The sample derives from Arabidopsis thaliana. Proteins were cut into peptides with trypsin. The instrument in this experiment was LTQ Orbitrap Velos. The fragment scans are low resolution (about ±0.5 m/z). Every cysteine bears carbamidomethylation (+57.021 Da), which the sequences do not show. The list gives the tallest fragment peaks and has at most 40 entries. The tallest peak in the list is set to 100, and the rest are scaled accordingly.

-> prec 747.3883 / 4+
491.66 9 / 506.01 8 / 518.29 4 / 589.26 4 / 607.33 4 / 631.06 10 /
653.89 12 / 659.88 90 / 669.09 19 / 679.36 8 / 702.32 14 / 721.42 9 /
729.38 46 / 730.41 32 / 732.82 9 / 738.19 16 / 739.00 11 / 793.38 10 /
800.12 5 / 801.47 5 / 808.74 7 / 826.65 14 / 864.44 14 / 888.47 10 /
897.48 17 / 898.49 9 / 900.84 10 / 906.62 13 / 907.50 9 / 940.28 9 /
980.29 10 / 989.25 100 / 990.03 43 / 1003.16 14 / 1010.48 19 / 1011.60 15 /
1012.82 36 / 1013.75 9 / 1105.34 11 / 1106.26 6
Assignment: [Formyl]-KFETLSYLPDLTDSELAKEVDYLIR (long shot); or KFETLS[Formyl]YLPDLTDSELAKEVDYLIR (long shot); or K[Formyl]FETLSYLPDLTDSELAKEVDYLIR (long shot); or KFET[Formyl]LSYLPDLTDSELAKEVDYLIR (long shot)
Measured neutral mass: 2985.524 Da
What each peak is, taking the likeliest candidate: 679.36 = y5, 518.29 = y8^2+, 826.65 = y14^2+, 589.26 = y15^3+, 989.25 = y17^2+, 659.88 = y17^3+, 897.48 = b7, 1010.48 = b8, 506.01 = b8^2+, 1105.34 = b19^2+, 808.74 = b21^3+, 898.49 = b7 M+1, 1011.60 = b8 M+1